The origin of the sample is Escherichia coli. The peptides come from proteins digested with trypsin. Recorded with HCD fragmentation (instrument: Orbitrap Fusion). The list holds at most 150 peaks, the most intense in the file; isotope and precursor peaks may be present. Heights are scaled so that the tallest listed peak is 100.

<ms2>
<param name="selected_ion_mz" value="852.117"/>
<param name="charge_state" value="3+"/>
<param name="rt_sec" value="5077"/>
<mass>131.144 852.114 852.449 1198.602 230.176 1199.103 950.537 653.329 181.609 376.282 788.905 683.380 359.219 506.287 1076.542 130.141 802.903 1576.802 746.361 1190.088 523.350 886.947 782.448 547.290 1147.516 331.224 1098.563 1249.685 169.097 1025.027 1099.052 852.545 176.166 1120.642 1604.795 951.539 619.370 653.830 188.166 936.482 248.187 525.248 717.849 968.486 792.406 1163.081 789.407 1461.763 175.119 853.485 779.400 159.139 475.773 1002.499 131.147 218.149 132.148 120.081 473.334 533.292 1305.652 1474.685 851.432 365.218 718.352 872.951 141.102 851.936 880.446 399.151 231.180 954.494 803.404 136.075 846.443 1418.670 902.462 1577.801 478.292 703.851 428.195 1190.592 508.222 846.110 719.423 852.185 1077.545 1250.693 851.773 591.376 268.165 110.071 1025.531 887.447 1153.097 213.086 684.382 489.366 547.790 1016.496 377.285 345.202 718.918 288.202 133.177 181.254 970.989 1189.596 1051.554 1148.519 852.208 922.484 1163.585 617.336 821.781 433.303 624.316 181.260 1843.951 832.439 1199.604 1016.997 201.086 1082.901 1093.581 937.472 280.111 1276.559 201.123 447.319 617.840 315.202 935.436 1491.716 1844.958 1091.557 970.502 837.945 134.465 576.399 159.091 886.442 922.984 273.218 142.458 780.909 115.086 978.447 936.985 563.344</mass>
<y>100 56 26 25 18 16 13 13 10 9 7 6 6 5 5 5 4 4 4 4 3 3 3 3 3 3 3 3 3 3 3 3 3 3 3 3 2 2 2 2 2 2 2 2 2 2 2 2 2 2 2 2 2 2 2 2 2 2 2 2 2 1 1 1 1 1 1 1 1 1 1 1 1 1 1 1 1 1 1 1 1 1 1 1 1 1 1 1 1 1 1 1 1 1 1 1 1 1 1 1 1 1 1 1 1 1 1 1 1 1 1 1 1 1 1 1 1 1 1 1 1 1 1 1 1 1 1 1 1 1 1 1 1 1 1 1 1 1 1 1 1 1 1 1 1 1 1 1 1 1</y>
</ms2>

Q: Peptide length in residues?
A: It has 18 residues.

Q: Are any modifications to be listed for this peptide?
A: Yes. Reportable: a TMT 6/10/11-plex tag on the N-terminus, carbamidomethylation on C4, carbamidomethylation on C16 and a TMT 6/10/11-plex tag on K18.

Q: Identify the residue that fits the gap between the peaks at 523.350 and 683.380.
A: The peaks are 160.030 apart, matching cysteine (C) with carbamidomethylation with residue mass 160.031.

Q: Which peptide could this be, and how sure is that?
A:
1) [+229.1629]-EFIC[+57.0215]TGRPDEGIPAVC[+57.0215]FK[+229.1629] - 0.99

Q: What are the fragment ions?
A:
| m/z | ion |
|---|---|
| 120.081 | imm(F) |
| 130.141 | tag reporter |
| 131.144 | tag reporter |
| 131.147 | tag reporter |
| 132.148 | tag reporter 13C |
| 141.102 | int(PA-CO) |
| 169.097 | int(PA) |
| 213.086 | int(PD) |
| 268.165 | int(GIP) |
| 331.224 | a1 |
| 359.219 | b1 |
| 376.282 | y1 |
| 377.285 | y1 13C |
| 399.151 | int(PDEG) |
| 428.195 | int(PAVC[+57.0215]) |
| 475.773 | y6^2 |
| 478.292 | a2 |
| 506.287 | b2 |
| 523.350 | y2 |
| 547.290 | b7^2 |
| 547.790 | b7^2 13C |
| 591.376 | a3 |
| 619.370 | b3 |
| 653.329 | b9^2 |
| 653.830 | b9^2 13C |
| 683.380 | y3 |
| 684.382 | y3 13C |
| 717.849 | b10^2 |
| 718.352 | b10^2 13C |
| 746.361 | b11^2 |
| 779.400 | b4 |
| 782.448 | y4 |
| 802.903 | b12^2 |
| 803.404 | b12^2 13C |
| 837.945 | y13^2 |
| 846.110 | precursor-H2O^3 |
| 846.443 | precursor-H2O^3 13C |
| 852.114 | precursor^3 |
| 852.449 | a5 |
| 880.446 | b5 |
| 886.947 | b14^2 |
| 887.447 | b14^2 13C |
| 936.482 | b15^2 |
| 936.985 | b15^2 13C |
| 937.472 | b6 |
| 950.537 | y6 |
| 951.539 | y6 13C |
| 968.486 | y15^2 |
| 1016.496 | b16^2 |
| 1016.997 | b16^2 13C |
| 1025.027 | y16^2 |
| 1025.531 | y16^2 13C |
| 1076.542 | b7-NH3 |
| 1077.545 | b7-NH3 13C |
| 1093.581 | b7 |
| 1098.563 | y17^2 |
| 1120.642 | y8 |
| 1249.685 | y9 |
| 1250.693 | y9 13C |
| 1305.652 | b9 |
| 1461.763 | y11 |
| 1474.685 | b11-NH3 |
| 1491.716 | b11 |
| 1576.802 | a12 |
| 1577.801 | a12 13C |
| 1604.795 | b12 |

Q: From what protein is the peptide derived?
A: Glutamate decarboxylase alpha (gadA, P58228), residues 364 to 381 (shared; other genes: 1).